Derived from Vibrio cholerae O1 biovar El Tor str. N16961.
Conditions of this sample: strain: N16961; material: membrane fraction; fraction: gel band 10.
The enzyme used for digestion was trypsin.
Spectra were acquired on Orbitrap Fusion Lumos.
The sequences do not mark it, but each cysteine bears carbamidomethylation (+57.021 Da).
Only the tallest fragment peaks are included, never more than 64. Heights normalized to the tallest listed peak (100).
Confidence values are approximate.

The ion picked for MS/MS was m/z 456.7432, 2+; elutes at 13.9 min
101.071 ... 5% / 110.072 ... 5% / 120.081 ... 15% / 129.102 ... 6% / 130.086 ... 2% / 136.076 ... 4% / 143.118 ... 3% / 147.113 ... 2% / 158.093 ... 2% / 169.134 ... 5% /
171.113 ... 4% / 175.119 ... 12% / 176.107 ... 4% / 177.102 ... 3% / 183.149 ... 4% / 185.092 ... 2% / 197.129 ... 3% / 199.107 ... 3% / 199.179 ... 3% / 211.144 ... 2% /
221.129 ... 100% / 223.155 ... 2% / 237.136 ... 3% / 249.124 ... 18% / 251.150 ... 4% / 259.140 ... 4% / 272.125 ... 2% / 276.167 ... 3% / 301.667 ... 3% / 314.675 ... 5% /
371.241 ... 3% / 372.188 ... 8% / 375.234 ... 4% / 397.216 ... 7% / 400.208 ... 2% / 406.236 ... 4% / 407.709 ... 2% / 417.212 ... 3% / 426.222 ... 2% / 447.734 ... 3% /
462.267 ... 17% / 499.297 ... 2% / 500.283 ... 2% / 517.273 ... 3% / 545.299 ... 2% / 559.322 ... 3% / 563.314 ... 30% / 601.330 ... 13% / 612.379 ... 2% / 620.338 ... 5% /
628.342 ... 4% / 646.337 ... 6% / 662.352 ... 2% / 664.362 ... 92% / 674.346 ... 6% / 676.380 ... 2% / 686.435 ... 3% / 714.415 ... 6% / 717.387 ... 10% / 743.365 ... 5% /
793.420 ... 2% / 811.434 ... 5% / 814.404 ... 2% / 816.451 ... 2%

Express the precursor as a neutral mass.
Take the m/z, subtract 1.00728, multiply what remains by 2, and you get 911.472 Da.

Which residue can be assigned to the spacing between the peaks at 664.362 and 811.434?
The spacing of 147.072 matches phenylalanine (F), whose residue mass is 147.068.

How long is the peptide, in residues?
Residues: 8.

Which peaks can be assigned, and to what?
* 175.119 = y1
* 276.167 = y2
* 375.234 = y3
* 462.267 = y4
* 563.314 = y5
* 664.362 = y6
* 811.434 = y7
* 249.124 = b2
* 158.093 = y1-17
* 259.140 = y2-17
* 545.299 = y5-18
* 793.420 = y7-18
* 397.216 = y7-18^2+
* 221.129 = a2
* 447.734 = precursor-18^2+
* 120.081 = immonium F

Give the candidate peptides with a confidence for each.
TFTTSVTR
Confidence: very strong, 99%

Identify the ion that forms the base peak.
The ion observed at m/z 221.129 is a2. It represents the first 2 residues (TF), charge 1+, minus CO.

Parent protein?
LPS-assembly lipoprotein LptE (lptE, Q9KTE8), residues 128 to 135.

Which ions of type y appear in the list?
y1, y2, y3, y4, y5, y6 and y7.

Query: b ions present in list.
b2.